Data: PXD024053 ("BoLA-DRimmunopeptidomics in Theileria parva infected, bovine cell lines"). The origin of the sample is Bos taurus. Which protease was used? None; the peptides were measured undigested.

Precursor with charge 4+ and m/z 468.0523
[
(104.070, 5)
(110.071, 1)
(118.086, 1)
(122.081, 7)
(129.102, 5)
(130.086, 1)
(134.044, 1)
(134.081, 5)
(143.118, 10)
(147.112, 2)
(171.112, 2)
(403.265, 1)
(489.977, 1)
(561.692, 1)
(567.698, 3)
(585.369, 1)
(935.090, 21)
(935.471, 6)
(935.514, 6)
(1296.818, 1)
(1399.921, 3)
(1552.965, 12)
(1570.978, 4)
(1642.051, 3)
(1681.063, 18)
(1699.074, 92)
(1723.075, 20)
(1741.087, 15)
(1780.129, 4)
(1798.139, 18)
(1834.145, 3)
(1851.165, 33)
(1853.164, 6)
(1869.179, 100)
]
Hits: {"AVGKNKRLTKGGKKGAKK": "good, 90%"}
Calculated mass: 1868.1796 Da
Error: +0.3 ppm
Backbone bonds with an ion: 6 of 17
Assigned peaks: 129.102 is y1-H2O | 130.086 is y1-NH3 | 143.118 is a2 | 147.112 is y1 | 171.112 is b2 | 403.265 is y4 | 935.090 is p 2+ | 1399.921 is y13 | 1642.051 is y15 | 1681.063 is y16-H2O | 1699.074 is y16 | 1723.075 is b17 | 1780.129 is y17-H2O | 1798.139 is y17 | 1869.179 is p